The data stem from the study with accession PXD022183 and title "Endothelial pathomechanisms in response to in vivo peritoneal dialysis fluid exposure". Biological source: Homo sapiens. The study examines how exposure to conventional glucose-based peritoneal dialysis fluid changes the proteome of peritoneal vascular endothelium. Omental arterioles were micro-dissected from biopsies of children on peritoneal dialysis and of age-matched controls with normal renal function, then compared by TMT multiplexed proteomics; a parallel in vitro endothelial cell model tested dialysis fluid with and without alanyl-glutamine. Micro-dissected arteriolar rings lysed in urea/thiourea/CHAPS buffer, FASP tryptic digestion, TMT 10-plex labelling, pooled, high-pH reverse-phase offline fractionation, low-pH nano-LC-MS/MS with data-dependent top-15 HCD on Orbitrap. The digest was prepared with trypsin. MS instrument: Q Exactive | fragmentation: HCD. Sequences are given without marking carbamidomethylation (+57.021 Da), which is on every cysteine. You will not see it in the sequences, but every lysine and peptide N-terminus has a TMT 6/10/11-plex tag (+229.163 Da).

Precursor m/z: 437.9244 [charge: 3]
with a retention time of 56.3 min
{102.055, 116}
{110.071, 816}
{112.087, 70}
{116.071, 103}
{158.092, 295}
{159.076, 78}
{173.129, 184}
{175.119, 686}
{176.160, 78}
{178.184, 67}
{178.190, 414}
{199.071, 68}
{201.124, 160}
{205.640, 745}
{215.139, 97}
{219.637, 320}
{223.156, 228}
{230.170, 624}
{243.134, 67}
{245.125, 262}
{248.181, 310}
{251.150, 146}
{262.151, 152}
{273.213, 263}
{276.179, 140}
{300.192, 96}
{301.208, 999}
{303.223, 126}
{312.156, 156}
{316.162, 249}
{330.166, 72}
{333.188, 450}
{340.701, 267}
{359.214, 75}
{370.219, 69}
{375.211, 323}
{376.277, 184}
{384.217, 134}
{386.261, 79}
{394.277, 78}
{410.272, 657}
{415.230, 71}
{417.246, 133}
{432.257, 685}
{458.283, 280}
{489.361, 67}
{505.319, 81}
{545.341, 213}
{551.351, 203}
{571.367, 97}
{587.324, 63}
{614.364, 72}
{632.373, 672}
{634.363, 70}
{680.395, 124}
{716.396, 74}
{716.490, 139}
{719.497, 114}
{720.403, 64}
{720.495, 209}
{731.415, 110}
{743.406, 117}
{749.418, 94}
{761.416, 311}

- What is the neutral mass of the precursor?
  Evaluating 3 × (m/z − 1.00728) gives 1310.751 Da.

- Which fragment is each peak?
  102.055 [imm. E] | 110.071 [imm. H] | 112.087 [imm. R-17] | 158.092 [y1-17] | 159.076 [AS internal] | 173.129 [SL-28 internal] | 175.119 [y1] | 201.124 [SL internal] | 215.139 [LE-28 internal] | 219.637 [b2(2+)] | 223.156 [HL-28 internal] | 230.170 [intact tag] | 243.134 [LE internal] | 245.125 [y2-17] | 251.150 [HL internal] | 262.151 [y2] | 273.213 [a1] | 276.179 [b3(2+)] | 300.192 [SLV internal] | 301.208 [b1] | 312.156 [LES-18 internal] | 316.162 [y3-17] | 330.166 [LES internal] | 333.188 [y3] | 340.701 [b4(2+)] | 375.211 [b5-18(2+)] | 384.217 [b5(2+)] | 410.272 [a2] | 415.230 [y4-17] | 432.257 [y4] | 545.341 [y5] | 551.351 [b3] | 614.364 [y6-18] | 632.373 [y6] | 680.395 [b4] | 743.406 [y7-18] | 749.418 [b5-18] | 761.416 [y7]

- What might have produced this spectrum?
  1) AHLESLVASR: 0.99

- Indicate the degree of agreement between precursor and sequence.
  The m/z calculates to 437.9243, so the error is +0.3 ppm.